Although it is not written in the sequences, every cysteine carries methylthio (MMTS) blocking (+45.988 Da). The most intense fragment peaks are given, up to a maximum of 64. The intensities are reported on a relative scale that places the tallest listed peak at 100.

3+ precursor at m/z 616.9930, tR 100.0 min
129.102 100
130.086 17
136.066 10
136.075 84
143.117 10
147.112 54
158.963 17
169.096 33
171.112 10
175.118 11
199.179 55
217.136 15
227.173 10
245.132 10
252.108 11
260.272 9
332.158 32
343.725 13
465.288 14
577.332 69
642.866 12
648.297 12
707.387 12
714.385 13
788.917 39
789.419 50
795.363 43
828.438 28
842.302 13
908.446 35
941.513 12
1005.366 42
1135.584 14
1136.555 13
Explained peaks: 129.10: y1-H2O, 130.09: y1-NH3, 136.08: immonium Y, 147.11: y1, 169.10: b2-NH3, 199.18: LI-CO internal, 227.17: LI internal, 252.11: NH internal, 332.16: PAY internal, 577.33: y5, 648.30: b6, 714.39: y6, 795.36: b7, 828.44: y7, 908.45: b8, 941.51: y8, 1135.58: b10
Possible identities:
#1 KGPDSYFLINHPAYVK | 90%
Molecular formula: C88H129N21O23 | Theoretical neutral mass: 1847.9570 Da | Matched intensity: 68% | Bond coverage: 7 of 15 | Source protein: Nucleolar pre-ribosomal-associated protein 2 (URB2, P47108) | Species: Saccharomyces cerevisiae | Measured neutral mass: 1847.957 Da | Residues the ladder does not order: K1-Y6, P12-V15

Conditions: The biological material was derived from Saccharomyces cerevisiae. Sample details: material: whole cell lysate, affinity pulldown eluate; medium: YPD; time: mid-exponential phase. Peptides were generated by digestion with trypsin. Spectra were acquired on Q Exactive.